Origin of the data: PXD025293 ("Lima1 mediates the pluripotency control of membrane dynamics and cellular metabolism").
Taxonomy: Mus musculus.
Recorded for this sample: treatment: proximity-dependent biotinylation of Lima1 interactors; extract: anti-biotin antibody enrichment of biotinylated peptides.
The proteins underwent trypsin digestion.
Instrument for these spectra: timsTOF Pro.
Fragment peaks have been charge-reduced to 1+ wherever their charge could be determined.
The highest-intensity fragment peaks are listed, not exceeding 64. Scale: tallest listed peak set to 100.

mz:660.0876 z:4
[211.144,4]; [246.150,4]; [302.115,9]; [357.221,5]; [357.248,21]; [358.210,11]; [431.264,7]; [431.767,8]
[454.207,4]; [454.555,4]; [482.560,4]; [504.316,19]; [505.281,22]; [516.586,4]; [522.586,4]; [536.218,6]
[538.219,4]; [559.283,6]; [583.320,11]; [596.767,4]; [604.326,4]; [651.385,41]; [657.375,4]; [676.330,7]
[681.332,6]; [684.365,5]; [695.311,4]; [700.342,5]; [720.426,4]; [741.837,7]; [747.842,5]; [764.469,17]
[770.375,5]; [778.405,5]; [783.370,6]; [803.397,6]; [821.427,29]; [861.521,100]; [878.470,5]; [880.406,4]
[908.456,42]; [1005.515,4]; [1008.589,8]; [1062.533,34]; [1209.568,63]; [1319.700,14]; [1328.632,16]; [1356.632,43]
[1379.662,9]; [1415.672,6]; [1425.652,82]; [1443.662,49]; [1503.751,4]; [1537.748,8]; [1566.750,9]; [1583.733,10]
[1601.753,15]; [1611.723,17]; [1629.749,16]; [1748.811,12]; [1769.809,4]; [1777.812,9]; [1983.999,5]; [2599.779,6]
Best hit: SIRPETHSPGM[+15.9949]FSWFPIFFPIK
ID confidence: moderate
Close rivals: SIRPETHSP[+15.9949]GMFSWFPIFFPIK, very weak
Identified fragments (best match): {"357.248": "y3", "504.316": "y4", "651.385": "y5", "764.469": "y6", "861.521": "y7", "431.264": "y7^2+", "1008.589": "y8", "357.221": "b3", "583.320": "b5", "684.365": "b6", "821.427": "b7", "908.456": "b8", "1005.515": "b9", "1062.533": "b10", "1209.568": "b11", "1356.632": "b12", "1443.662": "b13", "1629.749": "b14", "596.767": "b11-NH3^2+", "1379.662": "b13-CH4SO", "1425.652": "b13-H2O", "1611.723": "b14-H2O", "1328.632": "a12", "1415.672": "a13", "1601.753": "a14", "211.144": "PI internal", "302.115": "PGM[+15.9949] internal", "358.210": "FPI internal", "505.281": "FPIF internal", "536.218": "PGM[+15.9949]FS internal", "431.767": "y7^2+ iso1"}